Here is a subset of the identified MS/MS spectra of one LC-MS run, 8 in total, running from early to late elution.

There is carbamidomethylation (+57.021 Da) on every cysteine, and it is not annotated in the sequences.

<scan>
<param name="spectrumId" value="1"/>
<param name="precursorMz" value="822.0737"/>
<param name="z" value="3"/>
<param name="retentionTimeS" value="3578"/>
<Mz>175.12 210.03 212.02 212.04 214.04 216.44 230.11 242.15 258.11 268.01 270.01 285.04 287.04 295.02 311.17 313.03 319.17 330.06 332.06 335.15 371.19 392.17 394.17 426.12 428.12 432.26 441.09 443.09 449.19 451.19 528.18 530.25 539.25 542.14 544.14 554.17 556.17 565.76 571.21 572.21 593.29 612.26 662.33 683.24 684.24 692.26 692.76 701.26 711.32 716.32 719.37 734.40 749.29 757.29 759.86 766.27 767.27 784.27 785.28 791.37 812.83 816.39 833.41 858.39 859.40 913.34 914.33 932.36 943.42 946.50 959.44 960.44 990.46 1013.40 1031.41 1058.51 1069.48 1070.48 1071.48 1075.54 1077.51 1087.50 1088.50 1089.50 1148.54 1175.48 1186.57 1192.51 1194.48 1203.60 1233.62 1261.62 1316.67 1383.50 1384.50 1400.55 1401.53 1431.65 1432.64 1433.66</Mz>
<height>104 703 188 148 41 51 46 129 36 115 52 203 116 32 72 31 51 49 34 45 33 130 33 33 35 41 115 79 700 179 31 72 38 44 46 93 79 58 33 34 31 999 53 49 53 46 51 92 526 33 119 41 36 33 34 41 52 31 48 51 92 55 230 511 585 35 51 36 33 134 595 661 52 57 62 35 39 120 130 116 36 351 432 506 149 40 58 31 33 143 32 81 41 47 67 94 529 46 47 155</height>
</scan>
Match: FRTQEEAQSAIQELNGTELGSR 90%
Backbone bonds with an ion: 13 of 21
Explained peaks:
ion	m/z
y1	175.12
y3	319.17
y4	432.26
b9-H2O++	530.25
b9++	539.25
b10-H2O++	565.76
y11-H2O++	593.29
b5	662.33
y7	719.37
b13++	759.86
b6	791.37
y8	833.41
y9	946.50
b8	990.46
y10-NH3	1058.51
y10	1075.54
b9	1077.51
b10	1148.54
y11-NH3	1186.57
y11	1203.60
a11	1233.62
b11	1261.62

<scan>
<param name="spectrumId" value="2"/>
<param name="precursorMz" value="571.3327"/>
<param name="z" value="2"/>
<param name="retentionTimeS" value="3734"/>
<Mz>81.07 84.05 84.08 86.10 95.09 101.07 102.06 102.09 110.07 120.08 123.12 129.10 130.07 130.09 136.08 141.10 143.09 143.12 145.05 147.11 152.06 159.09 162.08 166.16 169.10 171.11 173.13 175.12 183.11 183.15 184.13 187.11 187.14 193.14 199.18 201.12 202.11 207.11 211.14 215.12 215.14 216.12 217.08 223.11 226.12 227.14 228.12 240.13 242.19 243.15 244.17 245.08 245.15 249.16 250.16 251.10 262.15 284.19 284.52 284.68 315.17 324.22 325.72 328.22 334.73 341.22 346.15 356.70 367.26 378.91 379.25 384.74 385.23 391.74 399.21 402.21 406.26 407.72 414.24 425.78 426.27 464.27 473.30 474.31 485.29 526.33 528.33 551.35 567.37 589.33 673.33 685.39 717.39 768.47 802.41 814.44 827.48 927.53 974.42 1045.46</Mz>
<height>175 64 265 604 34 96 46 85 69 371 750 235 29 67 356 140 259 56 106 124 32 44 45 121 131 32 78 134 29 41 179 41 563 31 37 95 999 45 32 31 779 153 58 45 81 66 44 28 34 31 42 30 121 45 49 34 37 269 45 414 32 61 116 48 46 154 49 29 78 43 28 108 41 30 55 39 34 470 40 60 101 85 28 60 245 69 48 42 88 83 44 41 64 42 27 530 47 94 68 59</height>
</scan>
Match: TLLPQDLVSR 99%
Backbone bonds with an ion: 7 of 9
Explained peaks:
ion	m/z
immonium Q-NH3	84.05
immonium L/I	86.10
immonium Q	101.07
y1	175.12
a2	187.14
b2	215.14
y2	262.15
b3	328.22
y7-NH3++	399.21
y7++	407.72
y8++	464.27
y4	474.31
y5	589.33
y6	717.39
y7	814.44
y8	927.53

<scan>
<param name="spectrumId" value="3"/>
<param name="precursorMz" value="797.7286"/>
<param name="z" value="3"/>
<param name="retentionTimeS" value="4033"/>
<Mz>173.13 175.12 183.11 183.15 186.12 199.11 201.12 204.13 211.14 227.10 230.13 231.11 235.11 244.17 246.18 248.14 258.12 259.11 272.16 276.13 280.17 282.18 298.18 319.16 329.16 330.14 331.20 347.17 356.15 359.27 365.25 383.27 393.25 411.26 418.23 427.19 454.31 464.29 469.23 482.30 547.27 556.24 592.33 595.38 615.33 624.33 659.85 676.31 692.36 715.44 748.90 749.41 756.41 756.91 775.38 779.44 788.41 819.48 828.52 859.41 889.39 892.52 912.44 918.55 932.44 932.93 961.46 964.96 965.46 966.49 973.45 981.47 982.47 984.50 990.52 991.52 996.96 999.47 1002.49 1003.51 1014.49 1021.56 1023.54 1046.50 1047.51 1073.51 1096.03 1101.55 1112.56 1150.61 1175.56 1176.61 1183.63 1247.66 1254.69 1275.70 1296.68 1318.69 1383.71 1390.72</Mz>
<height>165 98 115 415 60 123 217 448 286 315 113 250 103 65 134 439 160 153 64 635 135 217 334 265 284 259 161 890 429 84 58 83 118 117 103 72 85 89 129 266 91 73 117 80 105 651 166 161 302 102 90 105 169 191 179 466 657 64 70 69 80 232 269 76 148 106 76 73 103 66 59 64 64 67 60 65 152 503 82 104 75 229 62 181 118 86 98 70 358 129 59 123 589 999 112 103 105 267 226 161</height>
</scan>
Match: VTVVEFLDRVCPSM(ox)DHEITK 90%
Backbone bonds with an ion: 5 of 19
Explained peaks:
ion	m/z
a2	173.13
b2-H2O	183.11
b2	201.12
b3-H2O	282.18
b11++	659.85
y8-CH4SO	912.44
y15++	932.44
y16++	996.96
y17++	1046.50
y9	1073.51
y18++	1096.03
b11	1318.69
Probable co-eluting peptide: QFAPEEISSM(ox)VLVK/2 at m/z 797.41, with y2 246.18, b2 276.13, b3 347.17, y3 359.27, y7 779.44, y8 892.52, y9 1021.56, y10 1150.61, y11 1247.66

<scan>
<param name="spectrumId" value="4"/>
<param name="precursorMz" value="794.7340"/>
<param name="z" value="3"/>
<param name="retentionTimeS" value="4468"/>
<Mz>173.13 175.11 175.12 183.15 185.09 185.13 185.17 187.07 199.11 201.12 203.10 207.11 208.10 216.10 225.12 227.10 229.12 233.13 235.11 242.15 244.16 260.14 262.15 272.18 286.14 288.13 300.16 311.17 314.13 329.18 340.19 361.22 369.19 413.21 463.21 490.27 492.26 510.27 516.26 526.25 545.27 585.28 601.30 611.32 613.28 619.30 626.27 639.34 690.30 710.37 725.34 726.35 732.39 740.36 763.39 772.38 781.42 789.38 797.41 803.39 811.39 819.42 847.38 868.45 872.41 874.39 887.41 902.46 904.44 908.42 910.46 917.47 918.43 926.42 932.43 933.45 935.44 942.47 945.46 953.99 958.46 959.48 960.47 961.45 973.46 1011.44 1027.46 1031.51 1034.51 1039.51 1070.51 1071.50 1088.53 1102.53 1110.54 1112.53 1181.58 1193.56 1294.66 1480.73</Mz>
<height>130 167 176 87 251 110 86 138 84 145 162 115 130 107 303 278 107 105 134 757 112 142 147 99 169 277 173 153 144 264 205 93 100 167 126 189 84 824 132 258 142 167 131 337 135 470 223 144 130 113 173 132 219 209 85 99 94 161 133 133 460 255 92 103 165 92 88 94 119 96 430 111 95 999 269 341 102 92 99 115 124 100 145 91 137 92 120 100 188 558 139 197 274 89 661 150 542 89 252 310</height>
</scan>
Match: LQSFSPELGELAAIDAETPHEK 99%
Backbone bonds with an ion: 16 of 21
Explained peaks:
ion	m/z
int(SP)	185.09
int(LA)	185.13
int(GE)	187.07
int(TP)	199.11
int(ID-CO)	201.12
y3++	207.11
int(QS)	216.10
b2-NH3	225.12
int(PE)	227.10
int(ID)	229.12
int(SF)	235.11
b2	242.15
int(ELG)	300.16
b3-H2O	311.17
int(SPE)	314.13
b3	329.18
int(PEL)	340.19
y3	413.21
y4-H2O	492.26
y4	510.27
int(PELGE)	526.25
b5-H2O	545.27
y5	611.32
int(PELGEL)	639.34
y6	740.36
b7	789.38
y15++	797.41
y7	811.39
b8	902.46
y17++	910.46
y8	926.42
y18-NH3++	945.46
b9	959.48
y9	1039.51
b10-H2O	1070.51
b10-NH3	1071.50
b10	1088.53
y10	1110.54
y11	1181.58
y12	1294.66
y14	1480.73
Probable co-eluting peptide: TTTWIWNLHADAHDFDSQTNSLEEVSR/4 at m/z 794.12, with y1 175.12, b2 203.10, y2 262.15, y3 361.22, y4 490.27, y5 619.30, y6 732.39, y7 819.42, y9 1034.51

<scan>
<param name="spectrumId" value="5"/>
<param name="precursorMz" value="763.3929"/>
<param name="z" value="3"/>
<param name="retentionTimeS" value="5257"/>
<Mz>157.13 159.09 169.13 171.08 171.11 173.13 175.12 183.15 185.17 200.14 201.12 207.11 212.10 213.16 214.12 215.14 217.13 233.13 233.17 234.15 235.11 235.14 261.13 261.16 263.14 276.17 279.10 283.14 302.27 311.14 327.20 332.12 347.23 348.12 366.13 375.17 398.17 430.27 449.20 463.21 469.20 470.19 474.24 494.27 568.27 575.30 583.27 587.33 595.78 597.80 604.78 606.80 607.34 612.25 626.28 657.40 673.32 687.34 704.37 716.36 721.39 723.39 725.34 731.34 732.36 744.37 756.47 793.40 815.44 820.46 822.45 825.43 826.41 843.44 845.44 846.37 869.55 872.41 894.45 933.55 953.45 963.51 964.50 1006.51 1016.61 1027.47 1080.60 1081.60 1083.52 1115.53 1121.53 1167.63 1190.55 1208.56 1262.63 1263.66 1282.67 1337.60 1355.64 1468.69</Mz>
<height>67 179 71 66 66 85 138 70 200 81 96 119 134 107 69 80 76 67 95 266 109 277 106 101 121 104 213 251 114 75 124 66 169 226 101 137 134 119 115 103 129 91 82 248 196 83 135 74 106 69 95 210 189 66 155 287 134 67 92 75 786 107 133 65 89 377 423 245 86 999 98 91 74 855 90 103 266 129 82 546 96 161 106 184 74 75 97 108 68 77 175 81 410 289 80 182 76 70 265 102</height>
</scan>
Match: KFPNADAVYDSFLVNLM(ox)ISK 99%
Backbone bonds with an ion: 14 of 19
Explained peaks:
ion	m/z
int(AV)	171.11
int(IS-CO)	173.13
int(LV-CO)	185.17
int(IS)	201.12
int(SF-CO)	207.11
int(PN)	212.10
int(LV)	213.16
int(VN)	214.12
int(LM(ox)-CO)	233.13
int(FL-CO)	233.17
y2	234.15
int(SF)	235.11
int(VY-CO)	235.14
int(LM(ox))	261.13
int(FL)	261.16
int(VY)	263.14
b2	276.17
int(YD)	279.10
int(LVN)	327.20
y3	347.23
int(YDS-H2O)	348.12
int(YDS)	366.13
int(NLM(ox))	375.17
int(PNAD)	398.17
y4-CH4SO	430.27
int(PNADA)	469.20
int(VNLM(ox))	474.24
y4	494.27
int(PNADAV)	568.27
b11-H2O++	595.78
b11++	604.78
y5	607.34
y6-CH4SO	657.40
b6	673.32
y6-NH3	704.37
y6	721.39
b7	744.37
y7-CH4SO	756.47
a8	815.44
y7	820.46
b8-H2O	825.43
b8-NH3	826.41
b8	843.44
y8	933.55
b9	1006.51
y9-CH4SO	1016.61
y9	1080.60
y9 13C	1081.60
b10	1121.53
y10	1167.63
b11-H2O	1190.55
b11	1208.56
y11	1282.67
b12-H2O	1337.60
b12	1355.64
b13	1468.69

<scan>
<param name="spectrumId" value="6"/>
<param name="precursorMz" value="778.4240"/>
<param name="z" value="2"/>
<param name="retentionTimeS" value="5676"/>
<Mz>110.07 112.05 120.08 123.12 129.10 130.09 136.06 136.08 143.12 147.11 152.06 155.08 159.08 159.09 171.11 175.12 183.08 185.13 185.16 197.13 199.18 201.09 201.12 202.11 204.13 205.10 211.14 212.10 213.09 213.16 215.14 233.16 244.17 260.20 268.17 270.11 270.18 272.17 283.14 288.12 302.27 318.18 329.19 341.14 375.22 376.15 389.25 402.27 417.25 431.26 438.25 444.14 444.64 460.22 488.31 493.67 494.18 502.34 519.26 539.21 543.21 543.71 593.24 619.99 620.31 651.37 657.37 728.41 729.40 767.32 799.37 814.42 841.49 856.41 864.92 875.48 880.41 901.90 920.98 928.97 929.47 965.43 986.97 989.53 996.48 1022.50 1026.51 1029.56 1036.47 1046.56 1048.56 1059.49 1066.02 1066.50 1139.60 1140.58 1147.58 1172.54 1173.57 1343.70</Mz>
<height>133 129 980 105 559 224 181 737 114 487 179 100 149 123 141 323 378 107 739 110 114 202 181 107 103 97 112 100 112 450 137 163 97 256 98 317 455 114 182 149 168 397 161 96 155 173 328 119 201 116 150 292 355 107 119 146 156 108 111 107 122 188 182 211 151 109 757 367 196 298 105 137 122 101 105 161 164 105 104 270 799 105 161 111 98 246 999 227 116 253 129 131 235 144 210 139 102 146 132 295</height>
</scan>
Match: VLGFLPDYYLDLK 99%
Backbone bonds with an ion: 10 of 12
Explained peaks:
ion	m/z
immonium F	120.08
y1-H2O	129.10
y1-NH3	130.09
immonium Y	136.08
y1	147.11
a2	185.16
b2	213.16
y2	260.20
b3	270.18
int(LGF)	318.18
y3	375.22
int(PDY)	376.15
a4	389.25
b4	417.25
int(LGFL)	431.26
y4	488.31
y5	651.37
int(PDYYLD)	767.32
y7	929.47
y8	1026.51
y9	1139.60
y11	1343.70

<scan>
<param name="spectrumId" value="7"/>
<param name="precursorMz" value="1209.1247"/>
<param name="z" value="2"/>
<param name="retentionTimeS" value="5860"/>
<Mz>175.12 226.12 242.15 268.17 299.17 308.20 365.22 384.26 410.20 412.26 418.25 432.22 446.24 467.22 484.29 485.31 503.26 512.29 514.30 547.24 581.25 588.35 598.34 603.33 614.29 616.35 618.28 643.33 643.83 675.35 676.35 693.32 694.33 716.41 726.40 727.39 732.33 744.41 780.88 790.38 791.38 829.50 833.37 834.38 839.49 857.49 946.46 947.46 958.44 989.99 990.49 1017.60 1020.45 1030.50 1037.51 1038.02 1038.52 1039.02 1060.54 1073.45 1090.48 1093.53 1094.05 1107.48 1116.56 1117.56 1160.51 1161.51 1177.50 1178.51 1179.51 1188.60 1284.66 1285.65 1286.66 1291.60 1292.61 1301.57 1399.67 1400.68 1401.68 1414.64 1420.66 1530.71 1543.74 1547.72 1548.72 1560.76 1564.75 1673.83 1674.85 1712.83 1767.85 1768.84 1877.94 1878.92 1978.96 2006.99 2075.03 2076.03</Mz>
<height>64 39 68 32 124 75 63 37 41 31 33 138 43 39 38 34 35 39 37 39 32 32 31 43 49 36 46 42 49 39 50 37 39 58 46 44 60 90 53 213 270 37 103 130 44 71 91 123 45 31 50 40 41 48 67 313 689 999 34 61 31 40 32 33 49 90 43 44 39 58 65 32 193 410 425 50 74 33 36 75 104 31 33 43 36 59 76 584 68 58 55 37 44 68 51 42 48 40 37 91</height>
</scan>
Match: IQGIGAGFIPGNCDTSLIDEVLK 99%
Backbone bonds with an ion: 11 of 22
Explained peaks:
ion	m/z
b2	242.15
int(IPG)	268.17
b3	299.17
a4	384.26
b4	412.26
y5	603.33
y6	716.41
b8-H2O	726.40
b8-NH3	727.39
b8	744.41
y14++	780.88
y7	829.50
b9-H2O	839.49
b9	857.49
y9	1017.60
b13	1285.65
b13 13C	1286.66
b14	1400.68
b14 13C	1401.68
y14-NH3	1543.74
y14	1560.76
y15	1673.83
y17	1877.94

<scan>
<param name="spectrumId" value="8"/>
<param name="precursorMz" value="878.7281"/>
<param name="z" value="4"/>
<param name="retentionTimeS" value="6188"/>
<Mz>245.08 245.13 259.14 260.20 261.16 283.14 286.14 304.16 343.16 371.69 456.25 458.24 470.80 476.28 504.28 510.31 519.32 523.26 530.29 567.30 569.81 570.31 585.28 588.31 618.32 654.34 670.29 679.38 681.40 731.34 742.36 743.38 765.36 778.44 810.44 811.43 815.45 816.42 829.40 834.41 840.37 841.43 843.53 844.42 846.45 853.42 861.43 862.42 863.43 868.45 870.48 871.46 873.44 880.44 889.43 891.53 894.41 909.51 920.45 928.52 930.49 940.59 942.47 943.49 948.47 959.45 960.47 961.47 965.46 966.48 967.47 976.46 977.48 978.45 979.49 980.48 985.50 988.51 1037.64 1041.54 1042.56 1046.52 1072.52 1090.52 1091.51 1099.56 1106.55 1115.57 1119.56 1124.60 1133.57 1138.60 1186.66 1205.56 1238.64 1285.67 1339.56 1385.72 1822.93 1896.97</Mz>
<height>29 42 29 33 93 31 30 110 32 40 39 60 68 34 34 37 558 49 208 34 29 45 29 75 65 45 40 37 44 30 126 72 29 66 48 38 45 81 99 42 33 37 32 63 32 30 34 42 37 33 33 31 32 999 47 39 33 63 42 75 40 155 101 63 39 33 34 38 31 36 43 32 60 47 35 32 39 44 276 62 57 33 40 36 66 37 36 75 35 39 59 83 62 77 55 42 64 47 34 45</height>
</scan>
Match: LFFDGPGQDLDFTIVRPGGLTVEPPTGVINVIK 90%
Backbone bonds with an ion: 11 of 32
Explained peaks:
ion	m/z
y2	260.20
b2	261.16
int(PGQ)	283.14
y9++	470.80
y10-H2O++	510.31
y10++	519.32
b4	523.26
y8	843.53
b8-H2O	844.42
b8	862.42
y9	940.59
b18-H2O++	979.49
b18++	988.51
y10	1037.64
b10-H2O	1072.52
b10	1090.52
b21-NH3++	1115.57
b11	1205.56
b26++	1385.72

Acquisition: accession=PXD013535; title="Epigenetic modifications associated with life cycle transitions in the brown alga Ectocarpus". The origin of the sample is Ectocarpus siliculosus. The sample: strain: Ec32; material: histones from isolated nuclei; extract: acid-extracted histones, SDS-PAGE gel band, protease digest. Proteins were subjected to digestion with trypsin. How were the spectra acquired? On Q Exactive HF-X, using HCD.